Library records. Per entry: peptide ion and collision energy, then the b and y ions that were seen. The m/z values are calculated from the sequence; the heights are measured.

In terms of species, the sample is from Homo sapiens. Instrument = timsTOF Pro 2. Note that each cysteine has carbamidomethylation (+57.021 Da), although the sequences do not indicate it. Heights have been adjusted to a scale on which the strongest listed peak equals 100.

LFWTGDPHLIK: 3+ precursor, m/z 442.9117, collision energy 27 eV
[304.200, 100.0%](y_5++) [373.281, 81.6%](y_3+) [533.788, 46.4%](y_9++) [607.393, 74.9%](y_5+) [779.441, 67.1%](y_7+) [880.489, 49.3%](y_8+)

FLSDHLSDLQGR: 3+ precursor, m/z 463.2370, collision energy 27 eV
[232.140, 23.5%](y_2+) [237.145, 24.0%](y_4++) [261.160, 54.2%](b_2+) [360.199, 30.5%](y_3+) [458.214, 38.0%](b_8++) [463.219, 34.3%](b_4+) [463.246, 70.5%](y_8++) [473.283, 49.9%](y_4+)
[520.760, 19.3%](y_9++) [564.276, 32.8%](y_10++) [588.310, 32.1%](y_5+) [600.278, 16.3%](b_5+) [620.818, 73.4%](y_11++) [675.342, 100.0%](y_6+) [788.426, 41.5%](y_7+) [915.421, 17.8%](b_8+)
[925.485, 10.6%](y_8+) [1028.505, 6.4%](b_9+)

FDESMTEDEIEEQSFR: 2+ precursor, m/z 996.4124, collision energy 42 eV
[263.103, 100.0%](b_2+) [409.219, 69.6%](y_3+) [479.177, 64.3%](b_4+) [610.218, 68.4%](b_5+) [666.321, 67.2%](y_5+) [711.265, 79.5%](b_6+) [795.363, 100.0%](y_6+) [840.308, 70.8%](b_7+)
[908.447, 76.6%](y_7+) [955.335, 38.0%](b_8+) [1037.490, 17.0%](y_8+) [1084.378, 46.8%](b_9+) [1152.517, 52.6%](y_9+) [1281.559, 40.9%](y_10+) [1326.504, 46.8%](b_11+) [1382.607, 60.8%](y_11+)

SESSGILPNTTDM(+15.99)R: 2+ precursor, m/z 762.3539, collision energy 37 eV
[538.229, 83.2%](y_4+) [561.251, 65.4%](b_6+) [674.336, 54.8%](b_7+) [753.320, 86.0%](y_6+) [850.372, 86.5%](y_7+) [963.456, 100.0%](y_8+) [986.479, 41.8%](b_10+) [1076.541, 50.5%](y_9+)
[1133.562, 52.4%](y_10+)

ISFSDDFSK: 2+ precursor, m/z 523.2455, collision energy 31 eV
[381.213, 100.0%](y_3+) [496.240, 45.6%](y_4+) [611.267, 50.5%](y_5+) [698.299, 78.2%](y_6+) [845.368, 54.4%](y_7+) [932.400, 92.6%](y_8+)